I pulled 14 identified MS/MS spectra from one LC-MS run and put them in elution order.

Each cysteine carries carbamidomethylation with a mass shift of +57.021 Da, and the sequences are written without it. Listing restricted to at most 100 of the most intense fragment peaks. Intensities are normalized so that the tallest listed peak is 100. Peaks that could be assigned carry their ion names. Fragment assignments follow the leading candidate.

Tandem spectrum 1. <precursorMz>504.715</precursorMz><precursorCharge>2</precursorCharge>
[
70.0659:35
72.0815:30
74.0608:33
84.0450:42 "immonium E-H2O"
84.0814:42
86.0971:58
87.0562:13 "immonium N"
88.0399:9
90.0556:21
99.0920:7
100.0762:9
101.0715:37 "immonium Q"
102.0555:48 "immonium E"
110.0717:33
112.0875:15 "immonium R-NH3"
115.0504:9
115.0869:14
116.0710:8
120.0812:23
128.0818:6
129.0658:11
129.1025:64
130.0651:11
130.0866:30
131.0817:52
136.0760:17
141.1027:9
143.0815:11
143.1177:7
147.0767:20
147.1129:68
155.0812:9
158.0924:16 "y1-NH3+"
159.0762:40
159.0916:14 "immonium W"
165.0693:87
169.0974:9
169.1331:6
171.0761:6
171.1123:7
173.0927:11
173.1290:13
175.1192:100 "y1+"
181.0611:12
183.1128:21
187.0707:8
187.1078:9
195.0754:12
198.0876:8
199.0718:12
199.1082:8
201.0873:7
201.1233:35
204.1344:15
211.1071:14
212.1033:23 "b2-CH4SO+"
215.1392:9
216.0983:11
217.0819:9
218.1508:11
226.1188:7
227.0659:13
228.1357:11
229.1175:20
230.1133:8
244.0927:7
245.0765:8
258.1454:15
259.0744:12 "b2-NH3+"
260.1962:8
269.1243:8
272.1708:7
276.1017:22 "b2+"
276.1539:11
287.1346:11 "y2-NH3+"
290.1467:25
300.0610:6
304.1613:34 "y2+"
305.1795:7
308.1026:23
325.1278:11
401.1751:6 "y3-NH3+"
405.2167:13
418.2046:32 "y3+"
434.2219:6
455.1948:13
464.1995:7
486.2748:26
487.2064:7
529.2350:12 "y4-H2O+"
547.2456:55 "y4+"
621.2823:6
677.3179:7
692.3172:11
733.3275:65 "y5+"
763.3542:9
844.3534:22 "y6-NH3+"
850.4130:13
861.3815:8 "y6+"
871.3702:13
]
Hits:
1) M(ox)QWENER (almost certain, 99%)
Modifications: oxidation on M1
Backbone bonds with an ion: 6 of 6

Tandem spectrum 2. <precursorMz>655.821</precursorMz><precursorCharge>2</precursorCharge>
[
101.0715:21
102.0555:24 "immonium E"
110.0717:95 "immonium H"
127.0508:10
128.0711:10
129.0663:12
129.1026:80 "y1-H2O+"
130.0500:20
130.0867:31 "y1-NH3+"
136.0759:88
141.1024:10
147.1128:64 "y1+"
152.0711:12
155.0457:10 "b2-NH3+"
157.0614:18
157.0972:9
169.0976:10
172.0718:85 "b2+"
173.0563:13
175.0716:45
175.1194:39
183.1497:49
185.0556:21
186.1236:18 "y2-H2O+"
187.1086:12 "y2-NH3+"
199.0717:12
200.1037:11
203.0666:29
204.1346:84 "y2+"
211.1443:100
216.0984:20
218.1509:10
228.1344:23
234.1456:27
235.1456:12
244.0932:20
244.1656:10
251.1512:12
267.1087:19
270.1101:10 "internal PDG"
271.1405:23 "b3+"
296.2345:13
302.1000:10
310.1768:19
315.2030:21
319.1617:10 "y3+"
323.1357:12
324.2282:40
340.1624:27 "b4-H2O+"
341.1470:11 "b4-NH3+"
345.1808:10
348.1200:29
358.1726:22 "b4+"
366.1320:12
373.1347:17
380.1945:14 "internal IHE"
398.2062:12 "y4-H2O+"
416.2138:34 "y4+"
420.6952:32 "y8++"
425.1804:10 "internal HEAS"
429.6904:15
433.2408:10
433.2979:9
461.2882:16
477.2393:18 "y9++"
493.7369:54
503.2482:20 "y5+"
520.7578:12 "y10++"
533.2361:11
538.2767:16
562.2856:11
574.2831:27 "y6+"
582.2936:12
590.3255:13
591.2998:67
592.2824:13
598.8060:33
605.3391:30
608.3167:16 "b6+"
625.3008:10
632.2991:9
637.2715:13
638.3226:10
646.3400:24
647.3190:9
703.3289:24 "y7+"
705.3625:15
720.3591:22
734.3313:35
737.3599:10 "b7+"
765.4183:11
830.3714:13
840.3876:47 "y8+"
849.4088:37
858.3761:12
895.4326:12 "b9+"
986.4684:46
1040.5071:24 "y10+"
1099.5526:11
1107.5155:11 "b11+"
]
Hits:
1) GNVSIHEASPDGK (almost certain, 99%)
Modifications: none
Backbone bonds with an ion: 11 of 12

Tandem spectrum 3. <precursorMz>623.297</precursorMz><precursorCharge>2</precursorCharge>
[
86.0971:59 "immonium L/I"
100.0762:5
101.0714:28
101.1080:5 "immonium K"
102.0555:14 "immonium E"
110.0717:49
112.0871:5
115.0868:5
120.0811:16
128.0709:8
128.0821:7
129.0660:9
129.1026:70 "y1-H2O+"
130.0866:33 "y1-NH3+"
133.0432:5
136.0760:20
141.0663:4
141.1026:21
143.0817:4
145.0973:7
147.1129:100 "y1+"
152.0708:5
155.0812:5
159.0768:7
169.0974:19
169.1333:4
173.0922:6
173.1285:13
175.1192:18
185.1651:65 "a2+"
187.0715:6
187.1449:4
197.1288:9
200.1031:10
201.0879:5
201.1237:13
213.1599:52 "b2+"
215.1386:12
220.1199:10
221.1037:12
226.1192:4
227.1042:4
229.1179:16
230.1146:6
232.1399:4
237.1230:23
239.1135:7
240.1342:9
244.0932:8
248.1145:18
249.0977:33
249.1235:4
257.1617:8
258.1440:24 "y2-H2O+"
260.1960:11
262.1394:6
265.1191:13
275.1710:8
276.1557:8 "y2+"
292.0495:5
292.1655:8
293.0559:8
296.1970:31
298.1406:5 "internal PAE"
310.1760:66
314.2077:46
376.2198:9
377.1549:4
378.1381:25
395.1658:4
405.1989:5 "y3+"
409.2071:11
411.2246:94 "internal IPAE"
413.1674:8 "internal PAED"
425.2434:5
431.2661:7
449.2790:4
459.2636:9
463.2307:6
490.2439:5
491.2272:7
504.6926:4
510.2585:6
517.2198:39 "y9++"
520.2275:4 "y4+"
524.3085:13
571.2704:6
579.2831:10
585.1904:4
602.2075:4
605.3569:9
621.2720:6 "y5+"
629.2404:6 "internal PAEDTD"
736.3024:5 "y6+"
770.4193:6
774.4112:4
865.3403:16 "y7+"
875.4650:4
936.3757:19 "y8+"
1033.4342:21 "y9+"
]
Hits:
1) VIPAEDTDEEK (almost certain, 99%)
Modifications: none
Backbone bonds with an ion: 9 of 10

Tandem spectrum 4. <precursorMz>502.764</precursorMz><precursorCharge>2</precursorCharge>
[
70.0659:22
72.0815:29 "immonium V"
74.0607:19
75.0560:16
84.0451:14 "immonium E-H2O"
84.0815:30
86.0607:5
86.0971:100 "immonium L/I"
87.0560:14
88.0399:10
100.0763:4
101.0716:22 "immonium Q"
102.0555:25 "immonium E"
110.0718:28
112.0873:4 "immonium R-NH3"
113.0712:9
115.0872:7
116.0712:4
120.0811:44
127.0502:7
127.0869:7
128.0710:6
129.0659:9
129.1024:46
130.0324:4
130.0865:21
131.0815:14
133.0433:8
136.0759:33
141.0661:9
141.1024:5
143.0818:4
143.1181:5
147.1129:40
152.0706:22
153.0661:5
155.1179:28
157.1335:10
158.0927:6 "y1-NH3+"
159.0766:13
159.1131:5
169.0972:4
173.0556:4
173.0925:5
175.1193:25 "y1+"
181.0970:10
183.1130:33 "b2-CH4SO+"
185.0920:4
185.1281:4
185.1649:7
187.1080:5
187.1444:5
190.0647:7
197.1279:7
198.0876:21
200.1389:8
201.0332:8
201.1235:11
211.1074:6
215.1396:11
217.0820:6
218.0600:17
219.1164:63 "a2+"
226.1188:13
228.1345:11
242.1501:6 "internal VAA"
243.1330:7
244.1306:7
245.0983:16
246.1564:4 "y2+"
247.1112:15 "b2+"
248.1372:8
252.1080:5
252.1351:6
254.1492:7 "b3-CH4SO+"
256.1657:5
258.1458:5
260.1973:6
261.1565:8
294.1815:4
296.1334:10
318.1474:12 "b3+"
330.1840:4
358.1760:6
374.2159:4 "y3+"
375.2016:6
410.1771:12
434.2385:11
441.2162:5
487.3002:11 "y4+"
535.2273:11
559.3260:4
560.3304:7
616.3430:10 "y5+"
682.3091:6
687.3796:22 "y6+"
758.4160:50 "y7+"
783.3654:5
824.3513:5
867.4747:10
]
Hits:
1) M(ox)VAAELQAR (almost certain, 99%)
Modifications: oxidation on M1
Backbone bonds with an ion: 7 of 8

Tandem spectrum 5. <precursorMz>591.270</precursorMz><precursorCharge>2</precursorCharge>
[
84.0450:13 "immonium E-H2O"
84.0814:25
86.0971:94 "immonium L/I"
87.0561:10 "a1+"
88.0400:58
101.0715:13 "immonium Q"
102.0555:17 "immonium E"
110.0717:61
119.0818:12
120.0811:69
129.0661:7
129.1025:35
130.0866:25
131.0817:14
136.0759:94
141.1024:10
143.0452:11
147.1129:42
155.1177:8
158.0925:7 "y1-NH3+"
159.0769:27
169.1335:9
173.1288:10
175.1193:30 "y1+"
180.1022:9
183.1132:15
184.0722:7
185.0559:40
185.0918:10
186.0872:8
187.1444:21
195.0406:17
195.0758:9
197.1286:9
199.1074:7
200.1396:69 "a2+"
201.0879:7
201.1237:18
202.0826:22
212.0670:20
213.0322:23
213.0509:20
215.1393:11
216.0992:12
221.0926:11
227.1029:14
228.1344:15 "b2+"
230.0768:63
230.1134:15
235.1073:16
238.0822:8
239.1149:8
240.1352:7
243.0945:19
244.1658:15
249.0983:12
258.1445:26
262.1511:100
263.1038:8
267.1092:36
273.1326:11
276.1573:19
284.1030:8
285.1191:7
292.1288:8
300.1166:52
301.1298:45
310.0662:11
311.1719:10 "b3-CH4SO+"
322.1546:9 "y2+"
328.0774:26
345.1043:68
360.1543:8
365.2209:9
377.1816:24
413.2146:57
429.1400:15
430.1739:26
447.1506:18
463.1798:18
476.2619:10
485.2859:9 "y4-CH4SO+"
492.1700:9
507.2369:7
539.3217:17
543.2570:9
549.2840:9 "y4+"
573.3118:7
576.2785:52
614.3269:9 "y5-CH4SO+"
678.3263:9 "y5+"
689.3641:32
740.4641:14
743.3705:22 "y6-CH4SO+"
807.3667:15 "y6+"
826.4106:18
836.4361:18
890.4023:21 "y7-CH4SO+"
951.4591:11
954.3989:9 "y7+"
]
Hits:
1) NLM(ox)EEQVM(ox)R (highly likely, 90%)
Modifications: oxidation on M3 and oxidation on M8
Backbone bonds with an ion: 6 of 8
Probable co-eluting peptide: DNDFIYHEK, charge 2, m/z 590.77; its peaks: y1+ 147.11, b2+ 230.08, y2+ 276.16, b3+ 345.10, y3+ 413.21, b4+ 492.17, y4+ 576.28, y5+ 689.36, y6+ 836.44, y7+ 951.46

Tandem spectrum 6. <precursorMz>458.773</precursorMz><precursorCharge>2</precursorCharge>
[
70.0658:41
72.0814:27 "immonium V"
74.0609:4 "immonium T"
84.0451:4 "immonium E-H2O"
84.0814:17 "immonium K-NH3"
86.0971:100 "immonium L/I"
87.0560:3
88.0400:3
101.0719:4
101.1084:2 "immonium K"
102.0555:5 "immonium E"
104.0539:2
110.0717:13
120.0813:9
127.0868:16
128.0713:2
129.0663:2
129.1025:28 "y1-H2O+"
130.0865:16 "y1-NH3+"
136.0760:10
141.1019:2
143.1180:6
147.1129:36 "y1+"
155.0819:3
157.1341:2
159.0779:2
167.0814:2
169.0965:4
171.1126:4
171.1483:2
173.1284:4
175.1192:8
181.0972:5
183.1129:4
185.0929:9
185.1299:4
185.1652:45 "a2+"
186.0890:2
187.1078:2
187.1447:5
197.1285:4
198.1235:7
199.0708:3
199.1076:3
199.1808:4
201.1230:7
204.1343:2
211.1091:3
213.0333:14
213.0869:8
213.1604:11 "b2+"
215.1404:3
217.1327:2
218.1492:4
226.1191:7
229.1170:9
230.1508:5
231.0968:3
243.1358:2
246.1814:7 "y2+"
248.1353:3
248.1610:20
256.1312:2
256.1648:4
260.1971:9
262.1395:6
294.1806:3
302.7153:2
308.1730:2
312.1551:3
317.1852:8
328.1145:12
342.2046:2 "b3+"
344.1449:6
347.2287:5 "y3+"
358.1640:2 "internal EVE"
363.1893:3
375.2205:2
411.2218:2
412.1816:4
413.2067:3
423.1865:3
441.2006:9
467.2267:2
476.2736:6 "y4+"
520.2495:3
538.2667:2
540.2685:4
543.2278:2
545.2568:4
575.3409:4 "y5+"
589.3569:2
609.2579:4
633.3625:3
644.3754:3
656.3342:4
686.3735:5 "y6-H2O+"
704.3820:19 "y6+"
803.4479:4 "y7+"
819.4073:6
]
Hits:
1) LVEVETVK (almost certain, 99%)
Modifications: none
Backbone bonds with an ion: 7 of 7

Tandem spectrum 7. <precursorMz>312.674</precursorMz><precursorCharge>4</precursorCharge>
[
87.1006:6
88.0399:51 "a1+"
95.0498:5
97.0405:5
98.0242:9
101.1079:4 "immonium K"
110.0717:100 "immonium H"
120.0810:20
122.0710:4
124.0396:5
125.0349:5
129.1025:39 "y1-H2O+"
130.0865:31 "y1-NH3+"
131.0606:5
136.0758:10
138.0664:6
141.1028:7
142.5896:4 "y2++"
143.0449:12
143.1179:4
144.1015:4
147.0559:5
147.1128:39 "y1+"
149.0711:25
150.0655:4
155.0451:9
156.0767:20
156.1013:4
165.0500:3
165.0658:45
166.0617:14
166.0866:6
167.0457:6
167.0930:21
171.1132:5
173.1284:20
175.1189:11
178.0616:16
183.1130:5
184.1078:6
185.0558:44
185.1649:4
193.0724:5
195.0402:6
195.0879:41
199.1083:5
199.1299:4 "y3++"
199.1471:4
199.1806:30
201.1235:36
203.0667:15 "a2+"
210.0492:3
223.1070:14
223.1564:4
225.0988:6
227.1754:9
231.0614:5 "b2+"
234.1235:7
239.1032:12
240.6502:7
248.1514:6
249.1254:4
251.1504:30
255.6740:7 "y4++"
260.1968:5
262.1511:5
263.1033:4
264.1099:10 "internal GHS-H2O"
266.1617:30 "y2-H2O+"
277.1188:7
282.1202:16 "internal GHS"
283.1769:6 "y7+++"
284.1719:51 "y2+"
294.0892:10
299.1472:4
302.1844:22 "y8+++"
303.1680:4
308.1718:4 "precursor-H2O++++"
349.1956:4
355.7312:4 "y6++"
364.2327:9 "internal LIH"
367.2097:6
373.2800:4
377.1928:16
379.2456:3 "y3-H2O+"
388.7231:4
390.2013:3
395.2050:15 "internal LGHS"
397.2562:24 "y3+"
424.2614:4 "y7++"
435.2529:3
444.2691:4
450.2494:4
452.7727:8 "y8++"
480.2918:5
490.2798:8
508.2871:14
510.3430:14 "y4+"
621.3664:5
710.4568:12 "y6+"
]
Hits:
1) DDLGHSILIHK (almost certain, 99%)
Modifications: none
Backbone bonds with an ion: 8 of 10

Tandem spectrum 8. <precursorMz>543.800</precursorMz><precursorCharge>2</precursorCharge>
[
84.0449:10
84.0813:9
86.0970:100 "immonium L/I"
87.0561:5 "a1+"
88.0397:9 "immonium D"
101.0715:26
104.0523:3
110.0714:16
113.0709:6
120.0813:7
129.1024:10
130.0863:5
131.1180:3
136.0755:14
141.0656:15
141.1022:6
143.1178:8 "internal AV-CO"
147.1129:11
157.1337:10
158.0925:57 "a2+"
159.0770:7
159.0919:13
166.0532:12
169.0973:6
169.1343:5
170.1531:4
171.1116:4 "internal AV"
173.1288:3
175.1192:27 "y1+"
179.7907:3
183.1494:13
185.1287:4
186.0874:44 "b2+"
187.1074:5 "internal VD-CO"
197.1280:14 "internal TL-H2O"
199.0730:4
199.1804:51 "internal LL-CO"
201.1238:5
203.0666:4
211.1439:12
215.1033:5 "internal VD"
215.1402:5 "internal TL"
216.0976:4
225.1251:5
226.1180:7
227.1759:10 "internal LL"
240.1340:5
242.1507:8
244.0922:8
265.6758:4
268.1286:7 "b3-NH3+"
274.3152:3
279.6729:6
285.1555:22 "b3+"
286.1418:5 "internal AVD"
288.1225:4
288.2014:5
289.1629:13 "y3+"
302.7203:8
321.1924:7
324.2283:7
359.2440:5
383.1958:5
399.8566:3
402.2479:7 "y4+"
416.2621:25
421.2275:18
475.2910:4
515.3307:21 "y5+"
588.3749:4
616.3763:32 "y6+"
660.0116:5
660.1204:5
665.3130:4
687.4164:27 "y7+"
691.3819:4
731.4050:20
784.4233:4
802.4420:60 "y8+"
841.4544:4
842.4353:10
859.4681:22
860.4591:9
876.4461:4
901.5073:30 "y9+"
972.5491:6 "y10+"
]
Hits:
1) NAVDATLLGGR (almost certain, 99%)
Modifications: none
Backbone bonds with an ion: 9 of 10

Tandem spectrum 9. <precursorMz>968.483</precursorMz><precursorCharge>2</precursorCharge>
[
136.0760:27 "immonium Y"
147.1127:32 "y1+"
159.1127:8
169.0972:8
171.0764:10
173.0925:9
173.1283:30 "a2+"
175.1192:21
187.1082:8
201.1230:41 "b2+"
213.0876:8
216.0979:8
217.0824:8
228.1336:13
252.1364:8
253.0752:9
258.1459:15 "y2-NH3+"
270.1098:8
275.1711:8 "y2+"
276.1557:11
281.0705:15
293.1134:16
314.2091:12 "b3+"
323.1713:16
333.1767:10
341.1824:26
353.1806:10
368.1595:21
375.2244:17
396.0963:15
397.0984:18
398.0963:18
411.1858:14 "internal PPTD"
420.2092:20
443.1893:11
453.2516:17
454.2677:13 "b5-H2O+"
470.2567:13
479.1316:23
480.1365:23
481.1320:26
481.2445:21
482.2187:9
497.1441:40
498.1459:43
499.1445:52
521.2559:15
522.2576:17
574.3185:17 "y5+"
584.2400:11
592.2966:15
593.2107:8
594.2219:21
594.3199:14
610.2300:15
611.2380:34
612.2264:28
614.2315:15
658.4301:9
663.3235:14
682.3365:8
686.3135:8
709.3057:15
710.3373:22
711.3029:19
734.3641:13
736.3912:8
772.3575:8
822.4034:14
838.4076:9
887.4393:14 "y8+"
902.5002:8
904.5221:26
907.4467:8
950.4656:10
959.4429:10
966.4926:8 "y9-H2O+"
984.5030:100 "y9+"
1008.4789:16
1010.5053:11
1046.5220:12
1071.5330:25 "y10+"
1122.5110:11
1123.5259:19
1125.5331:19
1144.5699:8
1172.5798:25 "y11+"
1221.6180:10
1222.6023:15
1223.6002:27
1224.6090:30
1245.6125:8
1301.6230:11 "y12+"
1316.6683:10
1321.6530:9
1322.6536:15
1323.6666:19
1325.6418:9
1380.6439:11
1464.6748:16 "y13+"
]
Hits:
1) SLISAYETSPPTDAEVQK (almost certain, 99%)
Modifications: none
Backbone bonds with an ion: 11 of 17

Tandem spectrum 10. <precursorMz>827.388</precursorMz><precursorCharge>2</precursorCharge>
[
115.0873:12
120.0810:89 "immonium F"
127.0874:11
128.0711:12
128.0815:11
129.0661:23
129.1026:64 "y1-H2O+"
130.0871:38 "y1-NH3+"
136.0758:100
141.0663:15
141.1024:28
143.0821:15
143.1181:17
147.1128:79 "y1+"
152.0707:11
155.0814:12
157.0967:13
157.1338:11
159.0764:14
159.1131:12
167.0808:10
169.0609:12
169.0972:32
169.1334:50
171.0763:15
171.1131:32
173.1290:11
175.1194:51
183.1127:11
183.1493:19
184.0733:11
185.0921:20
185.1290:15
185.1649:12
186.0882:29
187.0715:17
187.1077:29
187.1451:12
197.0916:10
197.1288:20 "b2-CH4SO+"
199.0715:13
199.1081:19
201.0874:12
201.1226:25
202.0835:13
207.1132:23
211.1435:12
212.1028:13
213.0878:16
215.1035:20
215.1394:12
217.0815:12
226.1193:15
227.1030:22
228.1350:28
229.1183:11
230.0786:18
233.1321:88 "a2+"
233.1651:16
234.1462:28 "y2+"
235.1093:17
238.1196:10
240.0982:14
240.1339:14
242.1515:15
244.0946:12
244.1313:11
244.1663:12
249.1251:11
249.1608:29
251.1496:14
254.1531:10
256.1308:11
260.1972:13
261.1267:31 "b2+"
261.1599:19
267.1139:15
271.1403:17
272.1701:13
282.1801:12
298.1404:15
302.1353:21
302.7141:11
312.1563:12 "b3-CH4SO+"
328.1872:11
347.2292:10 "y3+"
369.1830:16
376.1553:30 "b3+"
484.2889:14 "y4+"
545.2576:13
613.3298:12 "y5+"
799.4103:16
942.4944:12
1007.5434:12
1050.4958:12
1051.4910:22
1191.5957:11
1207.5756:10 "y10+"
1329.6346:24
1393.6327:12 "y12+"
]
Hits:
1) M(ox)IDASNFM(ox)VEHLSK (almost certain, 99%)
Modifications: oxidation on M1 and oxidation on M8
Backbone bonds with an ion: 8 of 13

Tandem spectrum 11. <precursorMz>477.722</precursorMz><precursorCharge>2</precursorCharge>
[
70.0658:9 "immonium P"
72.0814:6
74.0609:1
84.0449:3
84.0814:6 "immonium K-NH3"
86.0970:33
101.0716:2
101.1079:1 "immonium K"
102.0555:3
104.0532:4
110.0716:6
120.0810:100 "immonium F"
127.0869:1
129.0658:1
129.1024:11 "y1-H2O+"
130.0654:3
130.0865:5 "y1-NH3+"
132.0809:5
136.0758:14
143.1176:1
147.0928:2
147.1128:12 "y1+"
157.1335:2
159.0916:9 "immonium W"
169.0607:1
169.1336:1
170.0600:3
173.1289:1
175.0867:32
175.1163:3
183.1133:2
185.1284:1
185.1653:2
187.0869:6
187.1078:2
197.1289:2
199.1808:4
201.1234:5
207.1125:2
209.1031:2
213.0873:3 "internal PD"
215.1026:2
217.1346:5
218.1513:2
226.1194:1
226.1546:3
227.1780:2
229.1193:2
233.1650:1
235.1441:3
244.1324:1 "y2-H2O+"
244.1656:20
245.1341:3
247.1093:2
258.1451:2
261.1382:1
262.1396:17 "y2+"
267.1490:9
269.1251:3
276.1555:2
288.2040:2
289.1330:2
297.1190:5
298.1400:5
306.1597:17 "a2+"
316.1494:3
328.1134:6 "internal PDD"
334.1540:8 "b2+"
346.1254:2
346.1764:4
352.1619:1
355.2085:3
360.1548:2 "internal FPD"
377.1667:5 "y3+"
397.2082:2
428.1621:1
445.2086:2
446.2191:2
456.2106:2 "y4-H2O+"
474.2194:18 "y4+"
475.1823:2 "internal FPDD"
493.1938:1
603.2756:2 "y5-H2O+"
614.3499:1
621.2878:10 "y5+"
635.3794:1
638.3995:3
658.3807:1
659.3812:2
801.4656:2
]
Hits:
1) FWFPDDK (almost certain, 99%)
Modifications: none
Backbone bonds with an ion: 5 of 6

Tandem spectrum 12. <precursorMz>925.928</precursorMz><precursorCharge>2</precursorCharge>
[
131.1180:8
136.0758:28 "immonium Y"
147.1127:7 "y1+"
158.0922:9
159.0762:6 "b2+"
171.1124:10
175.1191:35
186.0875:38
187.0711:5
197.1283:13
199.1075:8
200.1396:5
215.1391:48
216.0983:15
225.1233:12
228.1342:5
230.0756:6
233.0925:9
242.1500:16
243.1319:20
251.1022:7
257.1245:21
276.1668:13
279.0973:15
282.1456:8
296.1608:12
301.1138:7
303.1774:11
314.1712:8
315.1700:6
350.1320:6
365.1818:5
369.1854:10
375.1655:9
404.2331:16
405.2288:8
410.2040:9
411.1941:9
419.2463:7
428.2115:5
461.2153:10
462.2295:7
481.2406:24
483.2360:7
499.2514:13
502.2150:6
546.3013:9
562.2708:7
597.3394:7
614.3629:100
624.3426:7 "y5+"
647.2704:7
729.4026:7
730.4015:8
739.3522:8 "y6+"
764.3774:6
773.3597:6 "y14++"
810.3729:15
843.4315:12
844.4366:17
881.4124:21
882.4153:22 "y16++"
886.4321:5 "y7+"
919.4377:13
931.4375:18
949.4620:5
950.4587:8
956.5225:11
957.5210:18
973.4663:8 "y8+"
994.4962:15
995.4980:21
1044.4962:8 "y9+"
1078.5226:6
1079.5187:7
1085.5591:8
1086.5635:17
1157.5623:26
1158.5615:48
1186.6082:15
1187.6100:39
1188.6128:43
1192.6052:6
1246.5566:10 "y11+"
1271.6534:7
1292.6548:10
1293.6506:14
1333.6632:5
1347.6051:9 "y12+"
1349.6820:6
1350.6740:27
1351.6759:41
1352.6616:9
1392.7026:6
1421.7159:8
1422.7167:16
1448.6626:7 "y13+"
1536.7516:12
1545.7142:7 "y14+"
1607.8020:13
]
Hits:
1) SAFPTTSDASFDYTNVK (highly likely, 90%)
Modifications: none
Backbone bonds with an ion: 12 of 16

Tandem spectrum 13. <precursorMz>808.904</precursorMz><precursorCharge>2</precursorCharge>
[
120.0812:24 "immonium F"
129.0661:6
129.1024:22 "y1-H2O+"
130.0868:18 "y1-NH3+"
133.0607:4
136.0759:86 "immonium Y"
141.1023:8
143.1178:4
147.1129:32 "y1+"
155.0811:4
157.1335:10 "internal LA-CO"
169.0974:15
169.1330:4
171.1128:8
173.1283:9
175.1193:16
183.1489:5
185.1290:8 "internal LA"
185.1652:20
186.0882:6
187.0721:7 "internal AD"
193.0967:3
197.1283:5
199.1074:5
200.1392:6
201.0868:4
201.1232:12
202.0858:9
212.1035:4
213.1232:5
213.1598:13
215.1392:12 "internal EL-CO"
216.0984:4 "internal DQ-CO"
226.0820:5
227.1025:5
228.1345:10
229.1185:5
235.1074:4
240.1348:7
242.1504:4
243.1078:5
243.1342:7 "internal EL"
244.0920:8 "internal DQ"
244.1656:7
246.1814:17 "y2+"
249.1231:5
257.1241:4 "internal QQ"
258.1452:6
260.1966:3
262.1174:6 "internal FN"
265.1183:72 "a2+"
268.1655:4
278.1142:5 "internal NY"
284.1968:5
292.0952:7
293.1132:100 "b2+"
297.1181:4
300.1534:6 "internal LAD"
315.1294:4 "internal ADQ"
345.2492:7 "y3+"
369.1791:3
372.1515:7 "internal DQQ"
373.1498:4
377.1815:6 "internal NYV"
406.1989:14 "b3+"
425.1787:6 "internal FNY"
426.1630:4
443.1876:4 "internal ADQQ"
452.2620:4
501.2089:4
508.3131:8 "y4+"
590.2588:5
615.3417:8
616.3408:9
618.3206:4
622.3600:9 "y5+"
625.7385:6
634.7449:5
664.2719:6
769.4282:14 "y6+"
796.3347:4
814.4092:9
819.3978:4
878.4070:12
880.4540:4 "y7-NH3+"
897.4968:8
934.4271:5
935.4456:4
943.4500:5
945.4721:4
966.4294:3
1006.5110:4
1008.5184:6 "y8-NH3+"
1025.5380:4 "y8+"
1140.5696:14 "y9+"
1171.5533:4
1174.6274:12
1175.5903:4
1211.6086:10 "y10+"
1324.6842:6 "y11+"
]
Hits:
1) YELADQQFNYVVK (almost certain, 99%)
Modifications: none
Backbone bonds with an ion: 10 of 12

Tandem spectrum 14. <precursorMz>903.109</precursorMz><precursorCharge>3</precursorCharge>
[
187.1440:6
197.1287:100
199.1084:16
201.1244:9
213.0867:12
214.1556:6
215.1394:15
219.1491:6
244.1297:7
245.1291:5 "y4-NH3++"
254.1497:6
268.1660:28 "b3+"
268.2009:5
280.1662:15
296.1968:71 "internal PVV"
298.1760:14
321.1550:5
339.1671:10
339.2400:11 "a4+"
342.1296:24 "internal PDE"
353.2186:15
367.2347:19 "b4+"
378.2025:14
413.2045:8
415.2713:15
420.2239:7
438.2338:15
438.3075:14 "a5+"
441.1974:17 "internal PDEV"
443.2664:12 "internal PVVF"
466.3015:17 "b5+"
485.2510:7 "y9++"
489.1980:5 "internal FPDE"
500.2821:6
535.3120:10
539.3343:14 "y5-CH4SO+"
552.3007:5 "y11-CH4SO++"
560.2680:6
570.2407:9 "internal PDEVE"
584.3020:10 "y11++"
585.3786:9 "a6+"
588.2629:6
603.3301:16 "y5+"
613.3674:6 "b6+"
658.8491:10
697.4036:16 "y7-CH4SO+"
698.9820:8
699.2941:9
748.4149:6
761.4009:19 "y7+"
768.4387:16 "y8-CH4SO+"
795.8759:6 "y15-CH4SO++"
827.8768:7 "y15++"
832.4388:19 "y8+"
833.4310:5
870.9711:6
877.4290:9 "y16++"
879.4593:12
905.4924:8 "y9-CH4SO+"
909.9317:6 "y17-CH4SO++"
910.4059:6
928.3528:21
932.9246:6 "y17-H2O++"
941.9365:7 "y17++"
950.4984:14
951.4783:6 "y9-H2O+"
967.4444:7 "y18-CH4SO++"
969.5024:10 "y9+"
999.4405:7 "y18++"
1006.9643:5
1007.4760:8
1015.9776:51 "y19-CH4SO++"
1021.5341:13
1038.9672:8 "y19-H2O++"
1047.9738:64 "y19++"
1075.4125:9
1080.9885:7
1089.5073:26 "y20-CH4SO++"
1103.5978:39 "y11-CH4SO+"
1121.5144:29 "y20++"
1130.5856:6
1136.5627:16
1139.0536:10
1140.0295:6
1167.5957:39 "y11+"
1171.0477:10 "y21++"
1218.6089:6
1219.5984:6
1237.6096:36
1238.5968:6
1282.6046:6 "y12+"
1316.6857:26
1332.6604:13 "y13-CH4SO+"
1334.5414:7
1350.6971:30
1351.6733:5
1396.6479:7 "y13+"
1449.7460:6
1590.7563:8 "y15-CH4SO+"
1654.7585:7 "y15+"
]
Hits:
1) GLPVVFPDEVEENDPTHAGTPM(ox)LAR (almost certain, 99%)
Modifications: oxidation on M22
Backbone bonds with an ion: 15 of 24

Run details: Species in the dataset: Caenorhabditis elegans and Homo sapiens. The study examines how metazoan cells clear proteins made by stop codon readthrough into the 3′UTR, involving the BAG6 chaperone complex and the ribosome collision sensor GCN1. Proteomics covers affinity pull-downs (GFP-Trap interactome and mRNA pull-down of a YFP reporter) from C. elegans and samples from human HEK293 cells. Protease used: trypsin. The mass spectrometer used was Q Exactive HF, with HCD as the fragmentation method.